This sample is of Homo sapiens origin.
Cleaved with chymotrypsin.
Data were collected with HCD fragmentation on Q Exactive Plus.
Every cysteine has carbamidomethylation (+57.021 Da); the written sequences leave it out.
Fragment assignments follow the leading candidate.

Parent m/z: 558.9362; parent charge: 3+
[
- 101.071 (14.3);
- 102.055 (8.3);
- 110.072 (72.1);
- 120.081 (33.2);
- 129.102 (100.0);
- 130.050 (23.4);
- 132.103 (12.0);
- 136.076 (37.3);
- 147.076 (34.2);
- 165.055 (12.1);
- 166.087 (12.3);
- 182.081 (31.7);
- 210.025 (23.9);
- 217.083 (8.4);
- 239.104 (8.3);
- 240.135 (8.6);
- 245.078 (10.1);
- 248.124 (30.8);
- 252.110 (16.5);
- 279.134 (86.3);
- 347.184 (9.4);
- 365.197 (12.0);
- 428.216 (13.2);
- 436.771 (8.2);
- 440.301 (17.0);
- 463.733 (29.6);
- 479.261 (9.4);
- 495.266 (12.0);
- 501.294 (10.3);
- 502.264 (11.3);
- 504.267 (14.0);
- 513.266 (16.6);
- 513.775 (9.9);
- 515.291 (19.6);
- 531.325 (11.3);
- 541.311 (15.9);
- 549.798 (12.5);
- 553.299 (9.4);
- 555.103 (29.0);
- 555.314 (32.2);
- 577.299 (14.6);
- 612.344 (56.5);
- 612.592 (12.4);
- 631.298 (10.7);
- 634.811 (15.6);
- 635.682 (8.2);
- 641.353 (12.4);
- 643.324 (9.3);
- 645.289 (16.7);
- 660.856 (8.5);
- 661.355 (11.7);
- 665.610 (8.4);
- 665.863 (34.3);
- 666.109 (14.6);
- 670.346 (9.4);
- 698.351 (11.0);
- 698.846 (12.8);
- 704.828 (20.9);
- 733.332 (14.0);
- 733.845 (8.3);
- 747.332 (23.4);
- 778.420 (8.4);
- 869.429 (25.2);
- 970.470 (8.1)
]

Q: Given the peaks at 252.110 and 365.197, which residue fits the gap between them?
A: Peak-to-peak difference 113.087; matches leucine or isoleucine (L/I), residue mass 113.084.

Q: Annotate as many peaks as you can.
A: 182.08 is y1+ +Y, 279.13 is y2+ +P, 252.11 is b2+ +HN, 365.20 is b3+ +L, 670.35 is b6+ +PAH, 428.22 is b8++ +QG, 463.73 is b9++ +A, 513.27 is b10++ +V, 577.30 is b11++ +Q, 634.81 is b12++ +D, 698.85 is b13++ +Q, 347.18 is b3-H2O+, 504.27 is b10-H2O++, 101.07 is Q immonium, 110.07 is H immonium, 136.08 is Y immonium

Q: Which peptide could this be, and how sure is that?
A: HNLPAHQGAVQDQPY
Estimated probability: 0.99
Close rivals: none close

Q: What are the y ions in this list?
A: y1 and y2.

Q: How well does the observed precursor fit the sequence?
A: Computed m/z 558.9376, giving -2.5 ppm error.

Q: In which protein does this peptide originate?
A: Lipopolysaccharide-responsive and beige-like anchor protein (LRBA, P50851), residues 2551 to 2565.

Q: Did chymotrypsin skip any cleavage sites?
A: No.